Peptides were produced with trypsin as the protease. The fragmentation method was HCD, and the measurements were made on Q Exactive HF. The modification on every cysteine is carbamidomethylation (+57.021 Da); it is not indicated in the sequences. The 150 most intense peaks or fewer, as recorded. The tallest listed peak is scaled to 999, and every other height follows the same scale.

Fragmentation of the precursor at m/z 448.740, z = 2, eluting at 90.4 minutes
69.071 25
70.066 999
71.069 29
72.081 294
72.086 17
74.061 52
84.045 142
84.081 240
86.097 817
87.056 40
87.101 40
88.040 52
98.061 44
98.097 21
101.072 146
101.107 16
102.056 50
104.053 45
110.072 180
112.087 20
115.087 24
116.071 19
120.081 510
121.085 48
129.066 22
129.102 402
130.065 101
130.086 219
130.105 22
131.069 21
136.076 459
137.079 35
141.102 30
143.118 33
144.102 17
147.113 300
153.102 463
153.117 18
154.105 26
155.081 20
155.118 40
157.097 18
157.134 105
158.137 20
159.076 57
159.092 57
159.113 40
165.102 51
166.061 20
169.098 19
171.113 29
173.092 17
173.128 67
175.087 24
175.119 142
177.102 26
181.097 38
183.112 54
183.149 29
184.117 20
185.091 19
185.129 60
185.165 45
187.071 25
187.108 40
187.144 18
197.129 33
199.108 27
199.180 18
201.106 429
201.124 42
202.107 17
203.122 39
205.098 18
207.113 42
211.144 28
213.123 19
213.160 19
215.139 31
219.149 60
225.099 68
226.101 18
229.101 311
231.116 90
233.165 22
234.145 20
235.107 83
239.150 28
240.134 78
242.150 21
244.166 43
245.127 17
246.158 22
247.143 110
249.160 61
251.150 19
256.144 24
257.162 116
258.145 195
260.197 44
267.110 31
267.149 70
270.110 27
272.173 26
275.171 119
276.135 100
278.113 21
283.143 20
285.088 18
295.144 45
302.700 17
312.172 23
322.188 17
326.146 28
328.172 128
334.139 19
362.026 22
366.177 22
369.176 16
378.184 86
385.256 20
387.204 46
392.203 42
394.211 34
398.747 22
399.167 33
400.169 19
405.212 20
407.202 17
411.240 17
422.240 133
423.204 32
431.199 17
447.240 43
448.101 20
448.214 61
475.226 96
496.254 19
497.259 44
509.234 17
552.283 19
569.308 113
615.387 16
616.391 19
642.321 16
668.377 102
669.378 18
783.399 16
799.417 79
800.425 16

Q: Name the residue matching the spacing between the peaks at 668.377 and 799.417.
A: The difference is 131.040, which corresponds to methionine (M), residue mass 131.040.

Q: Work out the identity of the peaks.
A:
- 147.113: y1
- 275.171: y2
- 422.240: y3
- 569.308: y4
- 668.377: y5
- 799.417: y6
- 229.101: b2
- 328.172: b3
- 129.102: y1-H2O
- 130.086: y1-NH3
- 257.162: y2-H2O
- 258.145: y2-NH3
- 405.212: y3-NH3
- 552.283: y4-NH3
- 201.106: a2
- 378.184: internal-MVF
- 394.211: internal-VFF
- 423.204: internal-FFQ
- 70.066: Imm-P
- 72.081: Imm-V
- 84.045: Imm-Q-NH3
- 84.081: Imm-K-NH3
- 101.072: Imm-Q
- 101.107: Imm-K
- 104.053: Imm-M
- 120.081: Imm-F
- 71.069: Imm-P isotope
- 121.085: Imm-F isotope
- 130.105: y1-H2O isotope
- 202.107: a2 isotope
- 669.378: y5 isotope
- 800.425: y6 isotope

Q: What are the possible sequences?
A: PMVFFQK
Reliability: 0.99
Other candidates: nothing close